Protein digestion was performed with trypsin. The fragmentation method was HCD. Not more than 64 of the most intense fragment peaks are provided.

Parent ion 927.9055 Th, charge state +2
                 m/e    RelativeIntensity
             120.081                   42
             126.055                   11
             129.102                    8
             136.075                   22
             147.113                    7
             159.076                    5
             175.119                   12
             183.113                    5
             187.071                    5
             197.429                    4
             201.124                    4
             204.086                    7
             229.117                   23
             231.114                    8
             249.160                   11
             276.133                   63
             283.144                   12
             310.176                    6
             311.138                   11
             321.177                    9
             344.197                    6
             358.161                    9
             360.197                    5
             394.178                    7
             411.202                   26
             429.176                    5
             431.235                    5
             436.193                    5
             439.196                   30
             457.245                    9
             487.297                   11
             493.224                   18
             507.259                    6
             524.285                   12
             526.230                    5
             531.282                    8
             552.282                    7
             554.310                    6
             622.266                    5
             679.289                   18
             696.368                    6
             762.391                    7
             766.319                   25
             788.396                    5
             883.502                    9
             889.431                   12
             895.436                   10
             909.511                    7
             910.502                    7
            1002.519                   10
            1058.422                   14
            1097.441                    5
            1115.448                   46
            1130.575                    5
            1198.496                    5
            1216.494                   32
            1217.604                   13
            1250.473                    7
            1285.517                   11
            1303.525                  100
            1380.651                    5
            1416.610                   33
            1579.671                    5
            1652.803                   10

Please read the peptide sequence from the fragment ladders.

The precursor at m/z 927.9055 with charge 2+ has a neutral mass of 1853.796 Da.

y series, C-terminal residue first, counted from water plus a proton (19.018):
y1 147.113: +128.095 = K
y3 321.177: +174.064 = perhaps S + S
y5 493.224: +172.047 = a gap (could be D + G, in either order)
y6 622.266: +129.042 = E
y7 679.289: +57.023 = G
y8 766.319: +87.030 = S
y10 1058.422: +292.103 = a gap (could be E + Y, in either order)
y11 1115.448: +57.026 = G
y12 1216.494: +101.046 = T
y13 1303.525: +87.031 = S
y14 1416.610: +113.085 = L/I
y15 1579.671: +163.061 = Y
MH+ minus the last y ion: 275.13 = a gap (could be F + Q, or K + M(+15.99), in either order)

b series, N-terminal residue first, counted from a proton (1.007):
b(n) 276.133: +275.126 = a gap (could be F + Q, or K + M(+15.99), in either order)
b(n) 439.196: +163.063 = Y
b(n) 552.282: +113.086 = L/I

So far the sequence reads {275.126}YLSTG{292.103}SGE{172.047}{174.064}K, with masses in place of the unread parts. Each L may be isoleucine.

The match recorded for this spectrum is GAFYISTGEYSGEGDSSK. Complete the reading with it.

275.126 Da is GAF, whose residues add up to 275.127.
292.103 Da is EY, whose residues add up to 292.106.
172.047 Da is GD, whose residues add up to 172.048.
174.064 Da is SS, whose residues add up to 174.064.
Total: 1853.796 Da calculated, 1853.796 Da from the precursor.

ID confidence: secure, 99%
Fragment ions: 147.113 (y1) | 321.177 (y3) | 493.224 (y5) | 622.266 (y6) | 679.289 (y7) | 766.319 (y8) | 1058.422 (y10) | 1115.448 (y11) | 1216.494 (y12) | 1303.525 (y13) | 1416.610 (y14) | 1579.671 (y15) | 276.133 (b3) | 439.196 (b4) | 552.282 (b5) | 129.102 (y1-H2O) | 1097.441 (y11-H2O) | 1285.517 (y13-H2O) | 411.202 (a4) | 524.285 (a5) | 159.076 (int TG) | 183.113 (int IS-H2O) | 187.071 (int GE) | 201.124 (int IS) | 283.144 (int FY-CO) | 311.138 (int FY) | 120.081 (imm(F)) | 136.075 (imm(Y))